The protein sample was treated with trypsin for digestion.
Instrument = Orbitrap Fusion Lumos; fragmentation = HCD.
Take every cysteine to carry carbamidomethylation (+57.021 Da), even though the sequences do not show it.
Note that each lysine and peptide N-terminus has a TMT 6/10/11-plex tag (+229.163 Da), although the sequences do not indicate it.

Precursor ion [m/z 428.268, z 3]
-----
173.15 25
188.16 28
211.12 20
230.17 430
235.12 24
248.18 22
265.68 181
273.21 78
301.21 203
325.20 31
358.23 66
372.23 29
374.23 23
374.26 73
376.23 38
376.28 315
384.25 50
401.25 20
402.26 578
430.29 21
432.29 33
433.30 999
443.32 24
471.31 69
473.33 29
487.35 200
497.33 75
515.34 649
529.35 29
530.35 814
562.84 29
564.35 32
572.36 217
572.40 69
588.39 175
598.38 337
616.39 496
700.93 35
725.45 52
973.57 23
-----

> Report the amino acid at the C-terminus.
K, that is, lysine.

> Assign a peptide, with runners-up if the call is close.
ATLTHPGK
Probability correct: 99%

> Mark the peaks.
{"cleaved tag": 230.17, "int. HP": 235.12, "y3++": 265.68, "a1": 273.21, "b1": 301.21, "a2": 374.26, "y1": 376.28, "b2-H2O": 384.25, "b2": 402.26, "y2": 433.30, "a3": 487.35, "b3-H2O": 497.33, "b3": 515.34, "y3": 530.35, "a4": 588.39, "b4-H2O": 598.38, "b4": 616.39}

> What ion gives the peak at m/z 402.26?
m/z: 402.26 | Ion: b2 | Description: the first 2 residues (AT), charge 1+